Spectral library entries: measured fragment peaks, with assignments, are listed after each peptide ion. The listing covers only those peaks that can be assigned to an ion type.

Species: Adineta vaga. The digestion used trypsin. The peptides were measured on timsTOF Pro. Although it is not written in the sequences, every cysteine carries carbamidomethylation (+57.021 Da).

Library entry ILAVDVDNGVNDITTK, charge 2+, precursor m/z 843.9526
227.18	31	b2
248.16	7	y2
286.14	8	internal AVD
298.21	75	b3
349.21	37	y3
369.29	22	a4
397.28	28	b4
399.23	12	internal LAVD
462.29	16	y4
494.30	13	b5-H2O
512.31	65	b5
577.32	21	y5
593.37	6	b6-H2O
611.38	21	b6
645.82	7	y12^2
686.84	8	y13-NH3^2
691.36	64	y6
695.35	14	y13^2
722.35	9	y14-NH3^2
726.40	20	b7
730.87	46	y14^2
731.37	48	y14^2 M+1
787.40	18	y15^2
790.43	16	y7
834.94	10	parent-H2O^2
847.45	57	y8
880.44	7	b9-NH3
897.47	15	b9
961.50	45	y9
996.54	6	b10
1059.51	9	y10-NH3
1076.52	100	y10
1175.59	40	y11
1273.60	7	y12-NH3
1290.62	72	y12
1389.68	24	y13
1460.73	20	y14
Match confidence: secure

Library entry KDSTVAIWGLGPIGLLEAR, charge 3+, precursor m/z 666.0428
246.16	11	y2
434.77	33	y8^2
463.28	24	y9^2
463.78	25	y9^2 M+1
479.76	6	b9^2
488.29	8	y4
531.28	9	b5
584.31	6	b6-H2O
601.37	35	y5
602.32	27	b6
613.33	9	b12^2
641.37	7	y12^2
658.39	100	y6
660.38	6	parent-NH3^3
687.40	17	a7
715.40	63	b7
771.47	33	y7
868.53	81	y8
901.48	18	b8
925.55	33	y9
958.50	48	b9
1038.62	8	y10
1071.59	14	b10
1095.65	17	y11
1111.59	7	b11-NH3
1128.61	18	b11
Match confidence: secure

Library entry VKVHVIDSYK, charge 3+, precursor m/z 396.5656
210.16	26	b2-H2O
336.21	20	internal VHV
431.23	67	y7^2
446.29	23	b4-H2O
546.35	27	b5-NH3
563.37	46	b5
625.32	19	y5
724.39	100	y6
861.45	41	y7
878.51	26	b8
960.51	15	y8
Match confidence: probable

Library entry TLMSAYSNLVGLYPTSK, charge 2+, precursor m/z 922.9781
215.14	12	b2
328.17	9	b3-H2O
346.18	15	b3
403.20	7	internal LMSA
415.21	10	b4-H2O
433.21	13	b4
486.24	43	b5-H2O
504.25	43	b5
639.32	12	a6
649.31	25	b6-H2O
667.31	22	b6
736.33	19	b7-H2O
750.39	7	y14^2
754.34	11	b7
807.40	14	y15-NH3^2
850.38	16	b8-H2O
864.48	100	y8
868.39	20	b8
914.47	22	parent-NH3^2
953.48	8	a9
963.46	10	b9-H2O
964.45	19	b9-NH3
977.57	23	y9
981.47	40	b9
1091.62	26	y10
1178.64	79	y11
1341.70	36	y12
1412.75	8	y13
1499.77	26	y14
Match confidence: secure